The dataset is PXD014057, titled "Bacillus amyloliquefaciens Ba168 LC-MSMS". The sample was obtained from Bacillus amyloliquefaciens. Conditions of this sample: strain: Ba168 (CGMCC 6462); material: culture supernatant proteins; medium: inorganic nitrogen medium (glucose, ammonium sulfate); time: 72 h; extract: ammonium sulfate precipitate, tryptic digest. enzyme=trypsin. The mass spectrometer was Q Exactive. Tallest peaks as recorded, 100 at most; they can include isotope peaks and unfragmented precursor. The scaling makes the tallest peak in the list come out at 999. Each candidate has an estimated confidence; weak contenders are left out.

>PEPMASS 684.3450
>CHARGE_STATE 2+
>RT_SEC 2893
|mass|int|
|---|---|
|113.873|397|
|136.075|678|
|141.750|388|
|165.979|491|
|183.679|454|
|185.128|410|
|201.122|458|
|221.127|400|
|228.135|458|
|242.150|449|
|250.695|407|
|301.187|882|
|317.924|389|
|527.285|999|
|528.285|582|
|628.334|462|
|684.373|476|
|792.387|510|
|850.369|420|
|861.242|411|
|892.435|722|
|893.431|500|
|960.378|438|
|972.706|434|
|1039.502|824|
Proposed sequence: AGVTFTYTPEGPK
Posterior probability: 0.99
Alternatives: n/a
PTMs: none
Error: -1.0 ppm
Explained peaks:
y5: 527.285
y3: 301.187
y9: 1039.502
y8: 892.435
imm(Y): 136.075
y5 isotope: 528.285
y8 isotope: 893.431
y6: 628.334
b3: 228.135
internal-VT: 201.122